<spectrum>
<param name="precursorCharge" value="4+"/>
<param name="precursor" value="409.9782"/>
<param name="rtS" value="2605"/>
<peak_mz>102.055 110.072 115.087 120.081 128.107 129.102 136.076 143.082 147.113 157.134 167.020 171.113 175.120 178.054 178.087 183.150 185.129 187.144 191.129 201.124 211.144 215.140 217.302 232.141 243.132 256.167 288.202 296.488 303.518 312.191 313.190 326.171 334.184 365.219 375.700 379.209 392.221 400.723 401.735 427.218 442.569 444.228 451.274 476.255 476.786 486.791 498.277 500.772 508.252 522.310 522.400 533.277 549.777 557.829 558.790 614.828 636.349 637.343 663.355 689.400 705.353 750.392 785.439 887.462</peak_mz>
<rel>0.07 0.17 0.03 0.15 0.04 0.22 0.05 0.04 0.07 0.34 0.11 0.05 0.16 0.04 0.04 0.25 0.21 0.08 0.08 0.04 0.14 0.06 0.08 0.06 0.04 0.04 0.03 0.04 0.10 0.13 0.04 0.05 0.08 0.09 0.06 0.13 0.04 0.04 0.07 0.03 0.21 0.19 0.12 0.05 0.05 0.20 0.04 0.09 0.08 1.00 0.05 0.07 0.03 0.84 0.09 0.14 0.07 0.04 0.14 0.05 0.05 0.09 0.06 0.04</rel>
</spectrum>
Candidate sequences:
1) PLTPLDIHNKEFGR [high, 99%]
Elemental formula: C74H117N21O21; Calculated monoisotopic mass: 1635.8733 Da; Precursor mass error: +6.3 ppm; Matched intensity: 35%; Bond coverage: 11 of 13; Observed mass: 1635.884 Da; Residues whose order the peaks leave open: P1-L2, L5-D6
Explained peaks: 175.120 (y1 +R), 232.141 (y2 +G), 379.209 (y3 +F), 508.252 (y4 +E), 636.349 (y5 +K), 750.392 (y6 +N), 375.700 (y6++), 444.228 (y7++ +H), 296.488 (y7+++), 500.772 (y8++ +I), 334.184 (y8+++), 614.828 (y10++ +LD), 663.355 (y11++ +P), 442.569 (y11+++), 476.255 (y12+++ +T), 211.144 (b2 +PL), 312.191 (b3 +T), 549.777 (y9-NH3++), 183.150 (a2), 326.171 (internal PLD), 427.218 (internal TPLD), 102.055 (Imm-E), 110.072 (Imm-H), 120.081 (Imm-F)

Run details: The sample under study is from Cohnella sp. Experimental condition: strain: 56 VKM B-36720; genome: JAZDQE000000000; material: culture supernatant (secretome); extract: in-gel tryptic digest. Protease: trypsin. The fragmentation method was HCD, and the measurements were made on Q Exactive HF.